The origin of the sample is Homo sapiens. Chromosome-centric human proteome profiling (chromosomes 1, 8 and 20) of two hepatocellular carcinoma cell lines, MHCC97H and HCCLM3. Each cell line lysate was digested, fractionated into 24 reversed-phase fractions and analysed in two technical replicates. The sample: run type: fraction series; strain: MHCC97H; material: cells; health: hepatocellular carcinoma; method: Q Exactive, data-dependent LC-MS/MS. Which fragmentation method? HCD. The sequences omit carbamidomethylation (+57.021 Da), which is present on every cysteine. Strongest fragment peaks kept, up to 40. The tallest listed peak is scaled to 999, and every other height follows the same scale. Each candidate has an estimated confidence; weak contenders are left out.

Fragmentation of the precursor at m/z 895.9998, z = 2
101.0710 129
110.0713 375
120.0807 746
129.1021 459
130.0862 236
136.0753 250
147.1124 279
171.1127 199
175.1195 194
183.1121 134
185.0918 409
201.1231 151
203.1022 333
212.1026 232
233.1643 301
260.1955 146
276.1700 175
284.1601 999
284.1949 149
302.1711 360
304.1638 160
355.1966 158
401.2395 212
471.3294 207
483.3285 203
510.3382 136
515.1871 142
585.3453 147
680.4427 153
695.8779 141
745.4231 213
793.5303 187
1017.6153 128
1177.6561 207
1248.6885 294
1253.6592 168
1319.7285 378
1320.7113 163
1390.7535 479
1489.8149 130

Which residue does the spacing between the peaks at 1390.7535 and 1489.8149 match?
The difference is 99.0614, which corresponds to valine (V), residue mass 99.0684.

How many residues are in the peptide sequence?
It contains 17 residues.

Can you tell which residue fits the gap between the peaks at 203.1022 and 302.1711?
A residue mass of 99.0684, that of valine (V), matches the observed gap of 99.0689.

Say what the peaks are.
* 147.1124 = y1
* 260.1955 = y2
* 510.3382 = y4
* 680.4427 = y6
* 793.5303 = y7
* 1017.6153 = y9
* 1177.6561 = y10
* 1248.6885 = y11
* 1319.7285 = y12
* 1390.7535 = y13
* 695.8779 = y13^2+
* 1489.8149 = y14
* 745.4231 = y14^2+
* 203.1022 = b2
* 302.1711 = b3
* 401.2395 = b4
* 129.1021 = y1-H2O
* 130.0862 = y1-NH3
* 185.0918 = b2-H2O
* 284.1601 = b3-H2O
* 171.1127 = internal-VA
* 183.1121 = internal-TV-H2O
* 201.1231 = internal-TV
* 284.1949 = internal-LGL
* 110.0713 = immonium H

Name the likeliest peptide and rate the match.
  TTVVAAACSHLGLHLLK [near certain]